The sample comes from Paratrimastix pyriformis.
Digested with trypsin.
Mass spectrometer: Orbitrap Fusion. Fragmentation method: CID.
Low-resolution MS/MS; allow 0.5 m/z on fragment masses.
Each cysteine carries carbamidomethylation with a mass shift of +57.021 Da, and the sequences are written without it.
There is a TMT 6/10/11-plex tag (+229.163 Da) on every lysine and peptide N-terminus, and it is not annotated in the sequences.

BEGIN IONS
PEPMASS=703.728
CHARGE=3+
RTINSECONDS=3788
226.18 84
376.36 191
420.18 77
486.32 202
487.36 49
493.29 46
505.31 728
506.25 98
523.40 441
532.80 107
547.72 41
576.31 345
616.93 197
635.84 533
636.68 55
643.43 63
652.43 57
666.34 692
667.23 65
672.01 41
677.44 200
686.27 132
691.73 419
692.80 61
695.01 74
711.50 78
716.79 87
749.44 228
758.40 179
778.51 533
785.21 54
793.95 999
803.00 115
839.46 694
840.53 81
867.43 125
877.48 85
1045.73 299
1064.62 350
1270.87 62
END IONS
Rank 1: QQPQQPQPAVTTAEK (near certain, 99%)
Chemical formula: C86[13C]8H155N23[15N]2O29 | Theoretical neutral mass: 2108.1632 Da | Matched intensity: 84% | Backbone bonds with an ion: 10 of 14 | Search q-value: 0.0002 | Stretches of unproven order: Q1-Q2, P3-Q4, P6-Q7, P8-A9
Assignments: 793.95 = b13-H2O(2+), 505.31 = y2, 839.46 = b5, 666.34 = b10(2+), 635.84 = y10(2+), 778.51 = y5, 523.40 = y8(2+), 1064.62 = b7, 576.31 = y3, 1045.73 = y8, 486.32 = b2, 677.44 = y4, 616.93 = b9(2+), 376.36 = y1, 758.40 = b12-H2O(2+), 867.43 = b14(2+) or y14-H2O(2+), 803.00 = b13(2+), 532.80 = b7(2+), 506.25 = y2 iso1, 716.79 = b11(2+), 877.48 = y6, 840.53 = b5 iso1, 711.50 = b4, 420.18 = b5(2+), 1270.87 = y10